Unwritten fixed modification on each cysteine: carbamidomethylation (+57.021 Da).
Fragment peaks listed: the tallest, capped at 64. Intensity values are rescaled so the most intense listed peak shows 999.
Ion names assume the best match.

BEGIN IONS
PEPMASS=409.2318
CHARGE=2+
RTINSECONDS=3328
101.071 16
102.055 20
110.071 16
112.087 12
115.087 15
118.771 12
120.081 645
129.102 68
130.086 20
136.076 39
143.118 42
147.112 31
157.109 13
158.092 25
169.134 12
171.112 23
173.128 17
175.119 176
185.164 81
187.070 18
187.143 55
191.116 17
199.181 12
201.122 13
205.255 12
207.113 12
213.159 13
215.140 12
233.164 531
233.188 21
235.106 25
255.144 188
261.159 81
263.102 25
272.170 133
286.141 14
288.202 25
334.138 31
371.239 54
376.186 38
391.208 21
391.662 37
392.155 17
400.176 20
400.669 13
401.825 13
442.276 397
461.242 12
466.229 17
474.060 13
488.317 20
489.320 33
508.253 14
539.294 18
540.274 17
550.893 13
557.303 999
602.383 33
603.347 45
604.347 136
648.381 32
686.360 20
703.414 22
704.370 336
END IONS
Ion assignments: y1 175.12 | y2 272.17 | y3 371.24 | y4 442.28 | y5 557.30 | y6 704.37 | b2 261.16 | b3 376.19 | y1-H2O 157.11 | y1-NH3 158.09 | y2-NH3 255.14 | y5-H2O 539.29 | y5-NH3 540.27 | y6-H2O 686.36 | a2 233.16 | internal AV-CO 143.12 | internal AV 171.11 | internal DA 187.07 | internal FD-CO 235.11 | internal FD 263.10 | internal DAV 286.14 | internal FDA 334.14 | R-NH3 immonium 112.09 | F immonium 120.08
Best match: LFDAVPR - confident
Mods: none
Elemental formula: C38H60N10O10
Precursor error: -0.4 ppm
Bond coverage: 6 of 6

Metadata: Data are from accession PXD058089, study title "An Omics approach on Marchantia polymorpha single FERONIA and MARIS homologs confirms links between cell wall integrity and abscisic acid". The sample was obtained from Marchantia polymorpha. Conditions of this sample: run type: fraction series; material: thallus with rhizoids; pooled conditions: Tak-1, Tak-2, Mpfer-1, Mpmri-1; extract: strong cation exchange fractionation; fraction: SCX fraction 8. The protease used was trypsin. Fragment spectra were generated by HCD and measured on Q Exactive Plus.